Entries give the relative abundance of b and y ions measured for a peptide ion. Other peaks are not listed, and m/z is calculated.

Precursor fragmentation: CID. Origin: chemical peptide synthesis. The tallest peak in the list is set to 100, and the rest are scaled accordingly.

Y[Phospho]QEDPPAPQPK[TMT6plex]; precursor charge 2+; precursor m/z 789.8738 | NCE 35
372.10/5.0 b2
376.28/3.0 y1
473.33/24.0 y2
482.29/100.0 y7(2+)
501.14/2.0 b3
539.81/2.0 y8(2+)
604.33/2.0 y9(2+)
616.17/5.0 b4
668.36/1.0 y10(2+)
698.44/41.0 y4
713.22/3.0 b5
769.48/4.0 y5
866.53/4.0 y6
881.31/25.0 b7
963.58/14.0 y7
1078.61/3.0 y8
1106.42/8.0 b9

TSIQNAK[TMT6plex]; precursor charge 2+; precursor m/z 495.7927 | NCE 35
189.09/3.0 b2
302.17/6.0 b3
345.21/30.0 y4(2+)
376.28/100.0 y1
401.75/59.0 y5(2+)
430.23/24.0 b4
445.27/7.0 y6(2+)
447.31/52.0 y2
544.27/15.0 b5
561.36/89.0 y3
615.31/20.0 b6
689.41/35.0 y4
802.50/4.0 y5

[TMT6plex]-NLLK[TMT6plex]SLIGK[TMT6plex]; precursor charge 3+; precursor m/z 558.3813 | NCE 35
273.69/1.0 y3(2+)
330.24/2.0 y4(2+)
344.21/24.0 b1
373.75/1.0 y5(2+)
376.28/44.0 y1
433.30/94.0 y2
457.30/31.0 b2
464.32/85.0 b4(2+)
507.84/89.0 b5(2+)
546.38/100.0 y3
564.38/86.0 b6(2+)
570.38/22.0 b3
608.92/49.0 y7(2+)
620.92/96.0 b7(2+)
649.43/22.0 b8(2+)
659.47/39.0 y4
665.47/54.0 y8(2+)
746.50/43.0 y5
927.64/3.0 b4
1014.67/2.0 b5
1103.76/2.0 y6
1127.76/2.0 b6
1240.84/4.0 b7

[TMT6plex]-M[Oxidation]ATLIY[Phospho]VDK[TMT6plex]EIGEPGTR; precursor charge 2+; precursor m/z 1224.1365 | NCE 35
377.21/6.0 b1
430.24/100.0 y4
448.24/5.0 b2
549.29/9.0 b3
559.28/7.0 y5
608.35/4.0 y9(2+)
616.30/36.0 y6
662.37/16.0 b4
715.40/2.0 y11(2+)
729.39/42.0 y7
775.46/19.0 b5
836.91/4.0 y12(2+)
858.43/7.0 y8
859.95/5.0 b10(2+)
893.45/5.0 y13(2+)
916.49/4.0 b11(2+)
945.00/2.0 b12(2+)
949.99/8.0 y14(2+)
1000.52/14.0 y15(2+)
1009.52/8.0 b13(2+)
1018.49/11.0 b6
1036.04/21.0 y16(2+)
1086.56/5.0 b15(2+)
1117.56/26.0 b7
1137.08/17.0 b16(2+)
1215.69/92.0 y9
1232.58/24.0 b8
1330.72/22.0 y10
1429.78/13.0 y11
1589.84/4.0 b9
1672.81/21.0 y12
1718.88/14.0 b10
1785.90/10.0 y13
1831.97/18.0 b11
1888.99/9.0 b12
1898.98/10.0 y14
2000.03/11.0 y15